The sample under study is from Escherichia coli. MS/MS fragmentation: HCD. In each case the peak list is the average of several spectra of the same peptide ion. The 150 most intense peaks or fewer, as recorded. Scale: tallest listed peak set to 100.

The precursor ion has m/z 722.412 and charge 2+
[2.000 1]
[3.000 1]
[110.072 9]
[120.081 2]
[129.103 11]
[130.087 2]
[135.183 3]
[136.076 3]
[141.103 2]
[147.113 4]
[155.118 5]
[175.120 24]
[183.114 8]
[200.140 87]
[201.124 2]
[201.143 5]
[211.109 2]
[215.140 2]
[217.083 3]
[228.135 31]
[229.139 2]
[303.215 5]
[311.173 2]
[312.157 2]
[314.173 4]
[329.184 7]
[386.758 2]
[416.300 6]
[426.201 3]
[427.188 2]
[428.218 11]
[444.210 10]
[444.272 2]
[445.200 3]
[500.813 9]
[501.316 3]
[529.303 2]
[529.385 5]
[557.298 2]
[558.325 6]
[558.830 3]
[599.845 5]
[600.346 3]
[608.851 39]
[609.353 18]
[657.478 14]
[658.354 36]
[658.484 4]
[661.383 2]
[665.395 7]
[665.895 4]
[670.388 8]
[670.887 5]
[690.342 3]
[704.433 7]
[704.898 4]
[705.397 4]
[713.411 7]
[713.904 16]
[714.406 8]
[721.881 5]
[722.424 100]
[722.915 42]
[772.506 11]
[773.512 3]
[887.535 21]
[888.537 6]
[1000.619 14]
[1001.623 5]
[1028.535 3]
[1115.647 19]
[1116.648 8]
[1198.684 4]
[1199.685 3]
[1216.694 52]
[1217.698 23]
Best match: NITDIDDKIIKR
Reliability: 99%
PTMs: none
Chemical formula: C62H110N18O21
Intensity explained: 82%
Bonds covered: 11 of 11
Protein match: Cysteine--tRNA ligase (cysS, P21888)
Species: Escherichia coli
Stretches of unproven order: none
Assignments: 175.120 y1, 303.215 y2, 416.300 y3, 529.385 y4, 657.478 y5, 772.506 y6, 386.758 y6^2, 887.535 y7, 444.272 y7^2, 1000.619 y8, 500.813 y8^2, 1115.647 y9, 558.325 y9^2, 1216.694 y10, 608.851 y10^2, 665.395 y11^2, 228.135 b2, 329.184 b3, 444.210 b4, 557.298 b5, 1028.535 b9, 1198.684 y10-H2O, 599.845 y10-H2O^2, 211.109 b2-NH3, 311.173 b3-H2O, 312.157 b3-NH3, 426.201 b4-H2O, 427.188 b4-NH3, 200.140 a2, 529.303 a5, 713.411 precursor-H2O^2, 713.904 precursor-NH3^2, 722.424 precursor^2, 215.140 IT internal, 217.083 TD internal, 445.200 TDID internal, 201.143 a2 13C, 229.139 b2 13C, 501.316 y8^2 13C, 558.830 y9^2 13C, 600.346 y10-H2O^2 13C, 609.353 y10^2 13C, 658.484 y5 13C, 665.895 y11^2 13C, 714.406 precursor-NH3^2 13C, 722.915 precursor^2 13C, 773.512 y6 13C, 888.537 y7 13C, 1001.623 y8 13C, 1116.648 y9 13C, 1199.685 y10-H2O 13C, 1217.698 y10 13C